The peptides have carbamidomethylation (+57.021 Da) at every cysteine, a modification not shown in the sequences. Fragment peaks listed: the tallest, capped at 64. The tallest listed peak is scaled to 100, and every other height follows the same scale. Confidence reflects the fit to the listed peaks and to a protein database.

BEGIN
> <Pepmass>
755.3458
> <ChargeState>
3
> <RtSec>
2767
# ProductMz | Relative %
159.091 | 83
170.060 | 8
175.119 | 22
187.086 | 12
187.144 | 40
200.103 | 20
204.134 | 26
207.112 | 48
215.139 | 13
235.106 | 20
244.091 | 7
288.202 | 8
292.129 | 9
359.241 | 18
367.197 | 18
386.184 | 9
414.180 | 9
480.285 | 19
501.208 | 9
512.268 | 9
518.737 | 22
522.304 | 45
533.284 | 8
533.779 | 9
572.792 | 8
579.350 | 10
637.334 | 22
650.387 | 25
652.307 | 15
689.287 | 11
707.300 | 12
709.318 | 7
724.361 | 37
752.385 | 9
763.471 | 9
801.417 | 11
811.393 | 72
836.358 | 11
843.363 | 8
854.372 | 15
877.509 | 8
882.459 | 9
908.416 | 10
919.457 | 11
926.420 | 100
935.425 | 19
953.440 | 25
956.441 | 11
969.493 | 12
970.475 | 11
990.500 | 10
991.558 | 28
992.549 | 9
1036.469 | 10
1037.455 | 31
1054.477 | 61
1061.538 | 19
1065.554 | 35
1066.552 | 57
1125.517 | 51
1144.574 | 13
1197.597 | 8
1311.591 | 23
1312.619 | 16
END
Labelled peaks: [(175.119, "y1 +R"), (288.202, "y2 +I"), (359.241, "y3 +A"), (522.304, "y4 +Y"), (637.334, "y5 +D"), (724.361, "y6 +S"), (811.393, "y7 +S"), (926.420, "y8 +D"), (1054.477, "y9 +Q"), (1125.517, "y10 +A"), (1311.591, "y11 +W"), (235.106, "b2 +SF"), (292.129, "b3 +G"), (707.300, "b7"), (854.372, "b8 +F"), (953.440, "b9 +V"), (908.416, "y8-H2O"), (1036.469, "y9-H2O"), (1037.455, "y9-NH3"), (518.737, "y9-H2O++"), (689.287, "b7-H2O"), (836.358, "b8-H2O"), (935.425, "b9-H2O"), (207.112, "a2"), (200.103, "int(AQ)"), (244.091, "int(QD)"), (386.184, "int(WAQ)"), (501.208, "int(WAQD)"), (159.091, "imm(W)")]
Leading candidate: SFGSAQEFVWAQDSSDYAIR [99%]
PTMs: none | Molecular formula: C101H142N26O34 | Mass error: -1.1 ppm | Bond coverage: 15 of 19 | From protein: Coatomer subunit beta' (NEZAVI_LOCUS5957, A0A9P0ML86) | Taxon: Nezara viridula | Residues whose order the peaks leave open: S1-F2, S4-E7

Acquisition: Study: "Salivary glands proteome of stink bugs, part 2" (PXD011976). The sample comes from Nezara viridula. Salivary gland proteomes of two phytophagous stink bugs, the invasive brown marmorated stink bug and the native southern green stink bug, were characterised by LC-MS/MS to compare salivary protein functions relevant to plant-insect interactions. This part of the dataset holds the southern green stink bug sample. Cleavage enzyme: trypsin. Instrument = Q Exactive Plus.